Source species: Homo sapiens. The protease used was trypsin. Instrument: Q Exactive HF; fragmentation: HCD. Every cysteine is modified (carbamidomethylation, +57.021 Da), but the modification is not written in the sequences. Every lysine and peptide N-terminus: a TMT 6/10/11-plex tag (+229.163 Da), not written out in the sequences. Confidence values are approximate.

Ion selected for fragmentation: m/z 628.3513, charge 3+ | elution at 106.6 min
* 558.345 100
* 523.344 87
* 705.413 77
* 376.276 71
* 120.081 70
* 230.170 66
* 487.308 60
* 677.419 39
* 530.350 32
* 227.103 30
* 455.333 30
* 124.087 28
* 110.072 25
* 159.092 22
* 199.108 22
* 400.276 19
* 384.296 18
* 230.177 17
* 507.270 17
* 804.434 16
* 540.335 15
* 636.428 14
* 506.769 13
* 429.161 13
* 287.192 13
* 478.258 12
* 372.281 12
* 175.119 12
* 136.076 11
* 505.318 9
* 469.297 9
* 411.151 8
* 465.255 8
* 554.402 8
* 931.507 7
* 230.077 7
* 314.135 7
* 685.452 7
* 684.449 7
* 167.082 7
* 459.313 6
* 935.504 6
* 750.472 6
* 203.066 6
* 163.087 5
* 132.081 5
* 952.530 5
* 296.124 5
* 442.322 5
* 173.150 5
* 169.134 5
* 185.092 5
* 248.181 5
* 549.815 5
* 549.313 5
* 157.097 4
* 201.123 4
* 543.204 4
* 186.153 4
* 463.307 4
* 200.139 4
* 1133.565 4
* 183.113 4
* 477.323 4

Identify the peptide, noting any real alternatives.
GISAFPESDNLFK
How sure: firm, 99%
Lower-ranked matches: none found

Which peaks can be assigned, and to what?
mz,ion
120.081,imm F
183.113,internal-IS-H2O
199.108,internal-PE-CO
201.123,internal-IS
203.066,internal-SD
227.103,internal-PE
230.077,internal-DN
230.170,cleaved tag
287.192,b1
296.124,internal-PES-H2O
314.135,internal-PES
372.281,a2
376.276,y1
400.276,b2
429.161,internal-PESD
459.313,a3
469.297,b3-H2O
487.308,b3
523.344,y2
530.350,a4
540.335,b4-H2O
543.204,internal-PESDN
558.345,b4
636.428,y3
677.419,a5
705.413,b5
750.472,y4
931.507,b7
935.504,y6-NH3
952.530,y6
1133.565,b9